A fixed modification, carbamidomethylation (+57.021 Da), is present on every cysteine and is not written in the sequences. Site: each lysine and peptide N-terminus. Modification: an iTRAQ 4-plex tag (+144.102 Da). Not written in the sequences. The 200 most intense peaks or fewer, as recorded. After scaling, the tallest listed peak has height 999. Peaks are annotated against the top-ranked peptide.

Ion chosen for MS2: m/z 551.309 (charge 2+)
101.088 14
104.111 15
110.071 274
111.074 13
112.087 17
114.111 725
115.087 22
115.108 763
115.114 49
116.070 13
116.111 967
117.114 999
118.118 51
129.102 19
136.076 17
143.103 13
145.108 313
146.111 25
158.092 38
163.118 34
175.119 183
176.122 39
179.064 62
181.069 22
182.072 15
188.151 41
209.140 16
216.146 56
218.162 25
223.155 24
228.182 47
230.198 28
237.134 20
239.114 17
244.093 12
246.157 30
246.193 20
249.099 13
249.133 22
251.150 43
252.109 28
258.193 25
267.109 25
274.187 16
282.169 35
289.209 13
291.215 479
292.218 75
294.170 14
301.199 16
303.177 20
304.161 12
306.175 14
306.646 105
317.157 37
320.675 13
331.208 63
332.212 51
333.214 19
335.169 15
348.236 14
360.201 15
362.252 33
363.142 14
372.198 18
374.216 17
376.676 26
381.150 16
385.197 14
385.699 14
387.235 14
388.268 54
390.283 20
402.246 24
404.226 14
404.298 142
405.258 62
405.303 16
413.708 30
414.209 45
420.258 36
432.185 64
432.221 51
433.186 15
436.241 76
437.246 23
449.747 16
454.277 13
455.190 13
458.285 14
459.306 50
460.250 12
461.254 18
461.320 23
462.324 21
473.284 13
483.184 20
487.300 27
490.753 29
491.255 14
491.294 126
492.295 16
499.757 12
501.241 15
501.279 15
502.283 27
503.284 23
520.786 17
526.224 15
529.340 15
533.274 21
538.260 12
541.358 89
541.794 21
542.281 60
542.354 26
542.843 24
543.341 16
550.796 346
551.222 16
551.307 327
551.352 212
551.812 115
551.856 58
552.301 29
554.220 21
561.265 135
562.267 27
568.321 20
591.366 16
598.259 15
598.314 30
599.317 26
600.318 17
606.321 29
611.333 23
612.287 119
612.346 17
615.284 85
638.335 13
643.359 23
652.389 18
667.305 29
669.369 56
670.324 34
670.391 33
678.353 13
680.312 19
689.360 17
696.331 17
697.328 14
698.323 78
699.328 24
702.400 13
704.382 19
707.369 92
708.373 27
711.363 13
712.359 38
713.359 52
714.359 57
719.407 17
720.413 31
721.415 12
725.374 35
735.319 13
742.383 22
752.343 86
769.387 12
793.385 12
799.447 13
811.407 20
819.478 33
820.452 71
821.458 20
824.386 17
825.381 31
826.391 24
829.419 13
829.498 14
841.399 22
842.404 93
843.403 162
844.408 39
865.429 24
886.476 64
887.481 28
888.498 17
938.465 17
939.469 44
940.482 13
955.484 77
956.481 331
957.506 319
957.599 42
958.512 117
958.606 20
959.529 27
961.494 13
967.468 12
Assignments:
- y1, 291.215
- y2, 404.298
- y3, 541.358
- y5, 799.447
- y6, 886.476
- b1, 216.146
- b2, 303.177
- b3, 432.221
- b4, 561.265
- b5, 698.323
- b6, 811.407
- y1-17, 274.187
- y4-18, 652.389
- b3-18, 414.209
- b5-18, 680.312
- a1, 188.151
- a3, 404.226
- a5, 670.324
- parent^2, 551.307
- SEEH internal, 483.184
- imm. H, 110.071
- intact tag, 145.108
- tag reporter, 114.111
- tag reporter, 115.108
- tag reporter, 115.114
- tag reporter, 116.111
- tag reporter, 117.114
- imm. H+i, 111.074
- tag reporter+i, 118.118
- intact tag+i, 146.111
- y1+i, 292.218
- y2+i, 405.303
- parent^2+i, 551.812
- b4+i, 562.267
- b5+i, 699.328
- y6+i, 887.481
Candidates, best first: {"ASEEHLK": "secure, 99%"}
Mods: only the fixed ones
Formula: C42[13C]6H80N12[15N]2O15
Monoisotopic mass: 1100.6070 Da
Backbone bonds with an ion: 6 of 6
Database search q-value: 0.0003
Measured neutral mass: 1100.603 Da
Order taken from the database: none

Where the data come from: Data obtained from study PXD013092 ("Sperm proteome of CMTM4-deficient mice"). The material is from Mus musculus. Sample details: material: sperm; itraq mix: Cmtm4 knockout and wild type. Proteolysis was carried out with trypsin. Acquisition instrument: Q Exactive.